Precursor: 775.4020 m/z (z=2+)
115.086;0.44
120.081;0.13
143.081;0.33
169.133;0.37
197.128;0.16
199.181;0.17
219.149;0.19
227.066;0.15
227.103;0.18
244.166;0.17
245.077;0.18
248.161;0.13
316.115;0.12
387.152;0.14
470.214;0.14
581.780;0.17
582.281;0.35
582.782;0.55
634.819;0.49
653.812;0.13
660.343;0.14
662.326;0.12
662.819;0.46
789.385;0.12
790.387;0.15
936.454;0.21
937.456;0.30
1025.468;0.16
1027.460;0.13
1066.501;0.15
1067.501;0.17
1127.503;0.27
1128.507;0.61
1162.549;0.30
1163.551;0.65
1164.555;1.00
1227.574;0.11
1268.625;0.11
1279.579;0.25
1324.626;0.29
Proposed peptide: ILPVTDAQLEYC[+57.0215]K, probability 90%
PTMs: carbamidomethylation on C12 | Error: +2.4 ppm | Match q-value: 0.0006 | Protein match: threonine--tRNA ligase (KIW84_053043, A0A9D5AG57) | Species: Pisum sativum | Observed mass: 1548.789 Da | Residues whose order the peaks leave open: P3-V4, T5-E10, Y11-K13
Interpreted peaks: a2 (199.181) | y3 (470.214) | y11-NH3++ (653.812) | y11++ (662.326) | y9 (1127.503)

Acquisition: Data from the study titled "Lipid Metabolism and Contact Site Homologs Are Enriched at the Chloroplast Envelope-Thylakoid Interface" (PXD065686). Source species: Lathyrus oleraceus. Cleaved with trypsin. Instrument used: Orbitrap Eclipse.